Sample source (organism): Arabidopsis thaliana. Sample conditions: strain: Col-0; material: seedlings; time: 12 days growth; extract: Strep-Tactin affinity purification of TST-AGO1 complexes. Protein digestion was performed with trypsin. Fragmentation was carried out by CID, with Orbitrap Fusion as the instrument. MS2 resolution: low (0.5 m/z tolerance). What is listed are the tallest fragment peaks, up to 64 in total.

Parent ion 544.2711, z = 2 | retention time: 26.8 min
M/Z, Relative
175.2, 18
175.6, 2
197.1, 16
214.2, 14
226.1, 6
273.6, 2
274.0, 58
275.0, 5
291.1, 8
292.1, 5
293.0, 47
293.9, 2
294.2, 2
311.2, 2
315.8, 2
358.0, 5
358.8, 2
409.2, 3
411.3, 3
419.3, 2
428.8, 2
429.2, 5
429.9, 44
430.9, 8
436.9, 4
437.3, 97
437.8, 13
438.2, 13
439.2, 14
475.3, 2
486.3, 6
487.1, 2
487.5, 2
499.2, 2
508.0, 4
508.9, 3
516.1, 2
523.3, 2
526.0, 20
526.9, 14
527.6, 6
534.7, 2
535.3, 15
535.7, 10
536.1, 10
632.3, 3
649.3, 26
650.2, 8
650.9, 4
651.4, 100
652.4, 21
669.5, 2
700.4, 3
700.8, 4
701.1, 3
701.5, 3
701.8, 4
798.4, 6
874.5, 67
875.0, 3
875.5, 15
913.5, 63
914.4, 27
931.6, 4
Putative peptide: GRPQPDFDR (confidence 99%)
Molecular formula: C46H70N16O15
Monoisotopic mass: 1086.5207 Da
Precursor error: +6.4 ppm
Intensity explained: 57%
Backbone bonds with an ion: 6 of 8
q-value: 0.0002
Neutral mass: 1086.528 Da
Stretches of unproven order: G1-R2, P5-D6
Peak annotations: 175.2 y1, 437.3 y3, 649.3 y5, 874.5 y7, 437.8 y7^2+, 214.2 b2, 311.2 b3, 439.2 b4, 651.4 b6, 798.4 b7, 913.5 b8, 632.3 y5-NH3, 197.1 b2-NH3, 411.3 a4, 650.2 y5 isotope, 652.4 b6 isotope, 914.4 b8 isotope